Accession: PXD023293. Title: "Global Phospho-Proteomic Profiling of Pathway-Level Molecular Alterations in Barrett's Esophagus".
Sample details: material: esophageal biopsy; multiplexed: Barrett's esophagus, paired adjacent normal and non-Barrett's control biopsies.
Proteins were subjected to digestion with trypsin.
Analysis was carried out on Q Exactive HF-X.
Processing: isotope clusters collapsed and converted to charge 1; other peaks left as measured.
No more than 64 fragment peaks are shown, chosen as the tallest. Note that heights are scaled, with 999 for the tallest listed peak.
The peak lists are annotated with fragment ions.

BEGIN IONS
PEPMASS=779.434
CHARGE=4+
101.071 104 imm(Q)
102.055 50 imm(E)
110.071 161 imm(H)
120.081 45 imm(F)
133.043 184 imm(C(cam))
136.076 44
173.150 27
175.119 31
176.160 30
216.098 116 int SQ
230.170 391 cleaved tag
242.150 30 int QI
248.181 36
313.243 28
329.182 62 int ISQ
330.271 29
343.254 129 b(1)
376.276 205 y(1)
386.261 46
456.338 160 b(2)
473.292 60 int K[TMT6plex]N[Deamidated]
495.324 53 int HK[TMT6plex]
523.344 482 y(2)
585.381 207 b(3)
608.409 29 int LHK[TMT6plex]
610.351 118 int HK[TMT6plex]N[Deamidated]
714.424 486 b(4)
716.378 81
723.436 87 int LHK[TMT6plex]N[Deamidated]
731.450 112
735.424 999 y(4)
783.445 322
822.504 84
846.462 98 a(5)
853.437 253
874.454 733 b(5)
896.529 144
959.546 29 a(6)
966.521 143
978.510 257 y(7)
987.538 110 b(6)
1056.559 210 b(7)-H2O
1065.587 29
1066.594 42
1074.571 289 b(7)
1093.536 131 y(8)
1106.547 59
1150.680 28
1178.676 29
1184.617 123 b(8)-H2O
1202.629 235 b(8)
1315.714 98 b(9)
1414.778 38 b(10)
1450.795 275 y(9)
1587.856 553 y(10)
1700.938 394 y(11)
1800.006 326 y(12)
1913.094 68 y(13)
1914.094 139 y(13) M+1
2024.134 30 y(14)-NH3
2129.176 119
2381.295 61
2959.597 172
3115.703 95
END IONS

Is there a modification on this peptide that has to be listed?
Yes. Modification entry: a TMT 6/10/11-plex tag on the N-terminus, carbamidomethylation on C5, a TMT 6/10/11-plex tag on K13, deamidation on N14 and a TMT 6/10/11-plex tag on K21.

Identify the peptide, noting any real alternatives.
{"[TMT6plex]-LIEEC[Carbamidomethyl]ISQIVLHK[TMT6plex]N[Deamidated]GADPDFK[TMT6plex]": 0.99}

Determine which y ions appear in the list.
y1, y2, y4, y7, y8, y9, y10, y11, y12 and y13.

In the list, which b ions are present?
b1, b2, b3, b4, b5, b6, b7, b8, b9 and b10.

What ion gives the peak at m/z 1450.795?
mz=1450.795; ion=y(9); description=the last 9 residues (KNGADPDFK), charge 1+

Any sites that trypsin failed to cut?
1 left uncut: after K13.